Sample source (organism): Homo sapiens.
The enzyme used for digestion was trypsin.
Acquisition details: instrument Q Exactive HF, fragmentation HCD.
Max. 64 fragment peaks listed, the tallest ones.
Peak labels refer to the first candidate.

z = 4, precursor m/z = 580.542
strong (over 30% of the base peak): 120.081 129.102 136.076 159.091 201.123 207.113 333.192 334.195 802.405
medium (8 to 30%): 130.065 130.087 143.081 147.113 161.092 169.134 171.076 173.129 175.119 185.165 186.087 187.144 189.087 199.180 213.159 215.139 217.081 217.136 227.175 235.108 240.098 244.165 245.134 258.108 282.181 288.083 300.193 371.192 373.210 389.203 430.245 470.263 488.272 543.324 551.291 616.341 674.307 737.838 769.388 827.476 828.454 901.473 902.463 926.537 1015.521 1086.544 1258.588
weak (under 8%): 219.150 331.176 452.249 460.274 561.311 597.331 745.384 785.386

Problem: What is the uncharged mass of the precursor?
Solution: The neutral mass is 2318.139 Da, from (m/z − 1.00728) × 4.

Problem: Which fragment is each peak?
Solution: 129.102 -> y1-H2O, 130.087 -> y1-NH3, 147.113 -> y1, 161.092 -> a2, 171.076 -> b2-H2O, 189.087 -> b2, 258.108 -> b3-H2O, 282.181 -> SIV-H2O internal, 288.083 -> DGD internal, 300.193 -> SIV internal, 371.192 -> b4-H2O, 373.210 -> y3, 389.203 -> b4, 460.274 -> a5, 470.263 -> b5-H2O, 488.272 -> b5, 616.341 -> y5, 737.838 -> y14++, 745.384 -> y6, 785.386 -> y7-NH3, 802.405 -> y7, 827.476 -> b8-H2O, 901.473 -> y8, 1015.521 -> y9, 1086.544 -> y10

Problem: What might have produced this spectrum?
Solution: STSIVIMLTDGDANVGESRPEK (confidence 99%)

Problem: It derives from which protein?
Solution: Inter-alpha-trypsin inhibitor heavy chain H3 (ITIH3, Q06033), residues 386 to 407.